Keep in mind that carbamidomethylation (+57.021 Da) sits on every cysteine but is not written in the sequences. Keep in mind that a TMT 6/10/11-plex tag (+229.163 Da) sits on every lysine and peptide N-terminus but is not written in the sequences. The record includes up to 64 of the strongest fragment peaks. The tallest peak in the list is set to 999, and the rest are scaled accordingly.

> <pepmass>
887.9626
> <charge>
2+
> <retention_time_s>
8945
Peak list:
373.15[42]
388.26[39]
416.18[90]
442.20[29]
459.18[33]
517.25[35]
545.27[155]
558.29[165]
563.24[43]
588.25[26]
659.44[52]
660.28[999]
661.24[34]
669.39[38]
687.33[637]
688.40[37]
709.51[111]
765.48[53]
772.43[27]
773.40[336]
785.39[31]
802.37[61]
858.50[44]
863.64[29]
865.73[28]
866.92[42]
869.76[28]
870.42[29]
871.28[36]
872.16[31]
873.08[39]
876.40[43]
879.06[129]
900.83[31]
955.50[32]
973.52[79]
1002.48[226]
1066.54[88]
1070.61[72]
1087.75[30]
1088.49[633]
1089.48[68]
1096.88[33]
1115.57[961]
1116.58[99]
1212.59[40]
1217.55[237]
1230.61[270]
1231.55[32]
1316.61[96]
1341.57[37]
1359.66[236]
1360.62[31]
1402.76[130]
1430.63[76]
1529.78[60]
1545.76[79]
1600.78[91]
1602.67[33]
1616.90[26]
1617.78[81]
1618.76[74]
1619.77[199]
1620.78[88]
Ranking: {"WEDILSDEVNVAR": "secure"}
Elemental formula: C75[13C]4H124N19[15N]O26
Precursor mass error: +0.4 ppm
Matched intensity: 82%
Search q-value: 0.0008
Species: Homo sapiens
Neutral mass: 1773.911 Da
Peak annotations: y4 at 459.18, y5 at 558.29, y6 at 687.33, y7 at 802.37, y9 at 1002.48, y10 at 1115.57, y11 at 1230.61, y12 at 1359.66, b1 at 416.18, b2 at 545.27, b3 at 660.28, b4 at 773.40, b6 at 973.52, b7 at 1088.49, b8 at 1217.55, b9 at 1316.61, b10 at 1430.63, b11 at 1529.78, b12 at 1600.78, y4-NH3 at 442.20, y6-H2O at 669.39, y7-NH3 at 785.39, y11-H2O at 1212.59, y12-H2O at 1341.57, b6-H2O at 955.50, b7-H2O at 1070.61, a1 at 388.26, a2 at 517.25, a5 at 858.50, a10 at 1402.76, precursor-H2O^2+ at 879.06, b3 iso1 at 661.24, y6 iso1 at 688.40, b7 iso1 at 1089.48, y10 iso1 at 1116.58, y11 iso1 at 1231.55, y12 iso1 at 1360.62

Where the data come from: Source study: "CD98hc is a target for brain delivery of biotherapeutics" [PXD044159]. The sample comes from Homo sapiens. Digestion protease: trypsin. Mass spectrometer Orbitrap Fusion, fragmentation CID. Low-resolution MS/MS; allow 0.5 m/z on fragment masses.